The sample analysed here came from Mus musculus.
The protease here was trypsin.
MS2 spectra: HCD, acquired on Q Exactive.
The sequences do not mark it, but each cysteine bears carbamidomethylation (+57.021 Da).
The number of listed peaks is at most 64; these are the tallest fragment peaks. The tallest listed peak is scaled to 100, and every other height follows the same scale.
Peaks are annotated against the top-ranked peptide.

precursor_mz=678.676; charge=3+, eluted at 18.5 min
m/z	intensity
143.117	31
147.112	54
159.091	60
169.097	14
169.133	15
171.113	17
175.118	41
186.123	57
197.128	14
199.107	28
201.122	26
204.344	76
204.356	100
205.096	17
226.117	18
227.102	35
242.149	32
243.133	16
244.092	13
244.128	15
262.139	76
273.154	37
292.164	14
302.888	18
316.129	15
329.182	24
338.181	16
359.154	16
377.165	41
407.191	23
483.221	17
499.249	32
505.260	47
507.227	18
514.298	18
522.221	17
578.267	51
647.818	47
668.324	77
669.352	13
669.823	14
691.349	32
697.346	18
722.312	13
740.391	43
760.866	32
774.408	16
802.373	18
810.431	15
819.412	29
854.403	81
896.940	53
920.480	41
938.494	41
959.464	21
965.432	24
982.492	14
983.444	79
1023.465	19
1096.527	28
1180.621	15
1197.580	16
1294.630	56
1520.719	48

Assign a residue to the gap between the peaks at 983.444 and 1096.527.
For a gap of 113.083, the match is leucine or isoleucine (L/I), with residue mass 113.084.

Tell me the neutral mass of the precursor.
Computed: 2033.006 Da. Method: (m/z − 1.00728) × 3.

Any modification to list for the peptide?
No, none.

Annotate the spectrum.
147.112 is y1, 262.139 is y2, 377.165 is y3, 505.260 is y4, 668.324 is y5, 854.403 is y6, 983.444 is y7, 1096.527 is y8, 1197.580 is y9, 1294.630 is y10, 647.818 is y10^2+, 1520.719 is y12, 760.866 is y12^2+, 896.940 is y15^2+, 242.149 is b3, 329.182 is b4, 514.298 is b6, 740.391 is b8, 938.494 is b10, 1180.621 is b12, 244.128 is y2-18, 359.154 is y3-18, 965.432 is y7-18, 483.221 is y7-18^2+, 920.480 is b10-18, 143.117 is GI-28 internal, 171.113 is GI internal, 186.123 is GK internal, 199.107 is PT internal, 201.122 is IS internal, 227.102 is PE internal, 243.133 is IE internal, 273.154 is SGK internal, 292.164 is YK internal, 316.129 is EW internal, 407.191 is YKD internal, 522.221 is YKDD internal, 159.091 is imm(W)

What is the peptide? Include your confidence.
  AGISGKPEPTIEWYKDDK, 99%

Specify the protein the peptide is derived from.
Titin (Ttn, A2ASS6), residues 28683 to 28700.

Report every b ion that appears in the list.
b3, b4, b6, b8, b10 and b12.

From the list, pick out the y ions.
y1, y2, y3, y4, y5, y6, y7, y8, y9, y10, y12 and y15.